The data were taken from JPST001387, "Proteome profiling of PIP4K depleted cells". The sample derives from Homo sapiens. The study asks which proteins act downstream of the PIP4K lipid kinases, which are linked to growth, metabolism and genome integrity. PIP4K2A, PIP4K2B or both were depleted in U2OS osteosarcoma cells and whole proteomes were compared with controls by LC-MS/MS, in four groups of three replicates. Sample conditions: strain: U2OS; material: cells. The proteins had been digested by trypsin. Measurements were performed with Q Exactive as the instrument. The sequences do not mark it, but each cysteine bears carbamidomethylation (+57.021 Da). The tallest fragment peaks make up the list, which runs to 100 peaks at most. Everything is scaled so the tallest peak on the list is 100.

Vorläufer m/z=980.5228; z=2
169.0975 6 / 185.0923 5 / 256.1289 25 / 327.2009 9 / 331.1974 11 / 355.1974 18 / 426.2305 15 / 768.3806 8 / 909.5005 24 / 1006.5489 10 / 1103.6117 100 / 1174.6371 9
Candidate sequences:
  SPAVATSTAAPPPPSSPLPSK 0.90
Chemical formula: C87H142N22O29
Theoretical neutral mass: 1959.0313 Da
Precursor error: -0.1 ppm
Cleavages seen: 9 of 20
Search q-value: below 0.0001
Protein match: Ubiquitin-associated protein 2-like (UBAP2L, Q14157)
Location: 439-459
Organism: Homo sapiens
Measured neutral mass: 1959.031 Da
Marked peaks: {"y11": 1103.6117, "b3": 256.1289, "y9": 909.5005, "b4": 355.1974, "b5": 426.2305, "y3": 331.1974, "y10": 1006.5489, "a4": 327.2009, "y12": 1174.6371, "b9-H2O": 768.3806, "PA internal": 169.0975, "b2": 185.0923}